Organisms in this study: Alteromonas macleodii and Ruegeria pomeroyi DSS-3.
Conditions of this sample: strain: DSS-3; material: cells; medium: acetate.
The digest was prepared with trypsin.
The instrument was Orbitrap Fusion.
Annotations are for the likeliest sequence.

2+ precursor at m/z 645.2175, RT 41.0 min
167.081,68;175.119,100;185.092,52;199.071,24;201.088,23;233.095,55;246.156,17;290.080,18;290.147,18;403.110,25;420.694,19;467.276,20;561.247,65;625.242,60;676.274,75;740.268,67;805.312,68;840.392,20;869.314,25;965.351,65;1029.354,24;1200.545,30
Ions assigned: y1 +R 175.12 | y2 +D 290.15 | y5 +GM(ox)M 625.24 | y6 +D 740.27 | y7 +E 869.31 | y8 +C(cam) 1029.35 | y5-CH4SO 561.25 | y6-CH4SO 676.27 | y7-CH4SO 805.31 | y8-CH4SO 965.35 | b3-H2O 403.11 | a2 233.10
Peptide candidates: {"EMC(cam)EDGM(ox)MDR": "50%", "EMC(cam)EDGMM(ox)DR": "50%"}
The peaks do not settle the modification site.